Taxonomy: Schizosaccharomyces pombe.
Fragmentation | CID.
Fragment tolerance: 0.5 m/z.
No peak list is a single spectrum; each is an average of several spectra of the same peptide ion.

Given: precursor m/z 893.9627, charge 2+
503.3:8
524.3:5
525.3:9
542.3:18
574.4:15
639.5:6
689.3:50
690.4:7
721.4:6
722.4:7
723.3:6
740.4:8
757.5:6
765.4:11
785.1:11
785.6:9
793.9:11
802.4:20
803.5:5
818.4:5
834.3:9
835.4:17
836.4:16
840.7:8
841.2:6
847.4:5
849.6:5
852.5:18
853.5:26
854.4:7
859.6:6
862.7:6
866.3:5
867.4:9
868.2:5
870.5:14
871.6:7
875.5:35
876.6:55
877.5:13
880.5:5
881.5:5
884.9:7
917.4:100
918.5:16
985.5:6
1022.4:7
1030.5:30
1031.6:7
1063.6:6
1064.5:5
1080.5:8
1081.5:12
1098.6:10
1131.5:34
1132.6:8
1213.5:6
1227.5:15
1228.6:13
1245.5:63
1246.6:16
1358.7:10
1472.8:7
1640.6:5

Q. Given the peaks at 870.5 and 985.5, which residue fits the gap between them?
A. Between the peaks lies a gap of 115.0, matching aspartate (D), for which the residue mass is 115.0.

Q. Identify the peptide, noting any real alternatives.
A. SLNNLNTIDIDANLEK, probability 0.99

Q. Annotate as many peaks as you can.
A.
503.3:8 [y4]
524.3:5 [b5-18]
525.3:9 [b5-17]
542.3:18 [b5]
574.4:15 [y5]
639.5:6 [n/a]
689.3:50 [y6]
690.4:7 [y6 iso1]
721.4:6 [n/a]
722.4:7 [n/a]
723.3:6 [n/a]
740.4:8 [b7-17]
757.5:6 [b7]
765.4:11 [n/a]
785.1:11 [y14-18^2]
785.6:9 [n/a]
793.9:11 [y14^2]
802.4:20 [y7]
803.5:5 [y7 iso1]
818.4:5 [n/a]
834.3:9 [n/a]
835.4:17 [n/a]
836.4:16 [n/a]
840.7:8 [n/a]
841.2:6 [n/a]
847.4:5 [n/a]
849.6:5 [n/a]
852.5:18 [b8-18]
853.5:26 [b8-17]
854.4:7 [b8-17 iso1]
859.6:6 [n/a]
862.7:6 [n/a]
866.3:5 [n/a]
867.4:9 [n/a]
868.2:5 [n/a]
870.5:14 [b8]
871.6:7 [b8 iso1]
875.5:35 [n/a]
876.6:55 [n/a]
877.5:13 [n/a]
880.5:5 [n/a]
881.5:5 [n/a]
884.9:7 [parent-18^2]
917.4:100 [y8]
918.5:16 [y8 iso1]
985.5:6 [b9]
1022.4:7 [n/a]
1030.5:30 [y9]
1031.6:7 [y9 iso1]
1063.6:6 [n/a]
1064.5:5 [n/a]
1080.5:8 [b10-18]
1081.5:12 [b10-17]
1098.6:10 [b10]
1131.5:34 [y10]
1132.6:8 [y10 iso1]
1213.5:6 [b11]
1227.5:15 [y11-18]
1228.6:13 [n/a]
1245.5:63 [y11]
1246.6:16 [y11 iso1]
1358.7:10 [y12]
1472.8:7 [y13]
1640.6:5 [n/a]

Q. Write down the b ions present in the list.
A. b5, b7, b8, b9, b10 and b11.

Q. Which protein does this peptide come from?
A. 26S proteasome regulatory subunit rpn501 (rpn501, P0CU17), residues 19 to 34; number of other genes with the same peptide: 1.